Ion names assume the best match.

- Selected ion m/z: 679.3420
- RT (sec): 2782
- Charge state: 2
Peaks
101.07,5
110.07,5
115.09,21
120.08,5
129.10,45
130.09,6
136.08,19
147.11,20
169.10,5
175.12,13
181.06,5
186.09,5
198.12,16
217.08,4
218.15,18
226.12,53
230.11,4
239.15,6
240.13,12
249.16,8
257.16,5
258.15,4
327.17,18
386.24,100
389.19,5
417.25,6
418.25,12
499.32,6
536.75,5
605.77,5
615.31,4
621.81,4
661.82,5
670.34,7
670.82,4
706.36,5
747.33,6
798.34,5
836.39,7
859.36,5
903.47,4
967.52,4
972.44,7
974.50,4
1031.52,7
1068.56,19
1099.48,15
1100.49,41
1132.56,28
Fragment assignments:
- y1, 147.11
- y2, 218.15
- y4, 386.24
- y5, 499.32
- y9, 974.50
- y10, 1031.52
- y11, 1132.56
- b2, 226.12
- b3, 327.17
- b8, 859.36
- b9, 972.44
- y1-H2O, 129.10
- y1-NH3, 130.09
- y10-CH4SO, 967.52
- y11-CH4SO, 1068.56
- y12-H2O^2, 621.81
- a2, 198.12
- p-H2O^2, 670.34
- p-NH3^2, 670.82
- int(PA), 169.10
- int(QT), 230.11
- int(PAA), 240.13
- imm Q, 101.07
Leading candidate: PQTGAEM[+15.9949]QIPAAK
Match confidence: high, 99%
Molecular formula: C57H96N16O20S
Precursor mass error: -1.0 ppm
Bond coverage: 7 of 12
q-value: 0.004
Order not fixed by the main ion series: P1-Q2, A5-Q8, P10-A11

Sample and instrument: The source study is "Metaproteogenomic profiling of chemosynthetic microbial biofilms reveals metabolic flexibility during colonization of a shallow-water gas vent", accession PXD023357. Conditions of this sample: organism: microbial mat metagenome (Epsilon- and Gammaproteobacteria); material: filamentous microbial biofilm; setting: shallow-water marine gas vent, about 3 m depth; extract: total protein, Laemmli buffer and urea, in-gel trypsin digest; method: label-free nanoLC-MS/MS, C18, Q Exactive HF, data-dependent acquisition. For digestion, trypsin was used.